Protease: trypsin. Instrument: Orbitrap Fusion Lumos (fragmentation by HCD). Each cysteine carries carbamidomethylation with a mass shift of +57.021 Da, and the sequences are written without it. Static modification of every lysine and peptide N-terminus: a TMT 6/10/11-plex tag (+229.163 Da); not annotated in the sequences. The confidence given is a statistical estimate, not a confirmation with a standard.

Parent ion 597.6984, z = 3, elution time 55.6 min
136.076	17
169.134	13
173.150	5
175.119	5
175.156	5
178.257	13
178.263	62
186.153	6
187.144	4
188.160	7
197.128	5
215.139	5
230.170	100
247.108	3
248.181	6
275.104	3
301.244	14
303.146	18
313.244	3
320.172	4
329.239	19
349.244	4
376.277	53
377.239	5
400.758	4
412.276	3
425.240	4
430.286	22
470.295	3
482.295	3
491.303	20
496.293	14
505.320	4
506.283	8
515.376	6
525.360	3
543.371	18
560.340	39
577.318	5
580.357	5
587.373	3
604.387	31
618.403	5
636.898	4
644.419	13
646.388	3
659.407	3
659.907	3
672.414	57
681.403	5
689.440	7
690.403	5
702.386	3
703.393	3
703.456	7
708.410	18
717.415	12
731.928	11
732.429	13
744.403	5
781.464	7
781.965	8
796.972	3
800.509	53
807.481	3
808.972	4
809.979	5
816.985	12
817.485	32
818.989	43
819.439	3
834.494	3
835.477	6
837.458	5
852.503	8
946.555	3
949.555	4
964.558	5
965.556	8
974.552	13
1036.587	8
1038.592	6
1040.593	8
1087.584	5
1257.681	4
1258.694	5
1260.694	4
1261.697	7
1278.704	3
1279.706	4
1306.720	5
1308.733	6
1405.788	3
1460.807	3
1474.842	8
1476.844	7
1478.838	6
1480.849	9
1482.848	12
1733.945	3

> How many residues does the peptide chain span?
Its length is 11 residues.

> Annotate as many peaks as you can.
230.170 [whole tag], 672.414 [b4], 800.509 [y5], 376.277 [y1], 560.340 [y7^2], 604.387 [y3], 430.286 [b2], 491.303 [y2], 329.239 [b1], 543.371 [b3], 708.410 [b10^2], 136.076 [imm. Y], 301.244 [a1], 496.293 [b6^2], 974.552 [b6-17], 732.429 [y10^2+i], 644.419 [a4], 731.928 [y10^2], 703.456 [y4], 835.477 [b5], 515.376 [a3], 681.403 [y9^2], 425.240 [int(PVID)], 400.758 [y5^2], 807.481 [a5], 412.276 [b2-18], 470.295 [y6-17^2], 525.360 [b3-18]

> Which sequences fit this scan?
VTLEYRPVIDK
Estimated confidence: near certain, 99%

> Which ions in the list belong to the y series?
y1, y2, y3, y4, y5, y7, y9 and y10.

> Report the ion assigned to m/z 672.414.
That peak, m/z 672.414, is b4: the first 4 residues (VTLE), charge 1+.

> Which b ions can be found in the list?
b1, b2, b3, b4, b5, b6 and b10.